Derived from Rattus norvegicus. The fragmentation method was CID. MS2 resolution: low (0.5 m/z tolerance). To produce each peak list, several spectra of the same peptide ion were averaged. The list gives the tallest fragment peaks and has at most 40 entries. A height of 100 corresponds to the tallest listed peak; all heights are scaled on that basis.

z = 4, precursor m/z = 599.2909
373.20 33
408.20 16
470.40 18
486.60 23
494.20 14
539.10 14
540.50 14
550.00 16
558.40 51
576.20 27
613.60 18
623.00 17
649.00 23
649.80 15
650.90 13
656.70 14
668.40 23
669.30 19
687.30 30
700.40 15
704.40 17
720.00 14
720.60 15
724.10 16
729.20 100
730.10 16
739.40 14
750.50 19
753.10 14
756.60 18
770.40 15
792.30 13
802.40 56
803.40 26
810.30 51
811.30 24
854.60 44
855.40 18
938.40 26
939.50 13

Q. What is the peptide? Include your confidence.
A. Q[Gln->pyro-Glu]GKLEEAAKPDEQGQDEGKPEK
Conf.: near certain, 99%
Next best: none

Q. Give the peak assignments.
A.
* 373.20 = y3+
* 539.10 = b5+
* 558.40 = y5+
* 623.00 = y11++
* 668.40 = b6+
* 687.30 = y6+
* 704.40 = b13++
* 729.20 = y13++
* 739.40 = b7+
* 802.40 = y7+
* 803.40 = y7+ 13C
* 810.30 = b8+
* 811.30 = b8+ 13C
* 854.60 = b16++
* 938.40 = b9+
* 939.50 = b9+ 13C

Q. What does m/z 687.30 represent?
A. The m/z 687.30 peak is y6+, meaning the last 6 residues (EGKPEK), charge 1+.

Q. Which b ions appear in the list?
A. b5, b6, b7, b8, b9, b13 and b16.

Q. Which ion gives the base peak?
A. m/z 729.20 is identified as y13++, representing the last 13 residues (PDEQGQDEGKPEK), charge 2+.

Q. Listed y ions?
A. y3, y5, y6, y7, y11 and y13.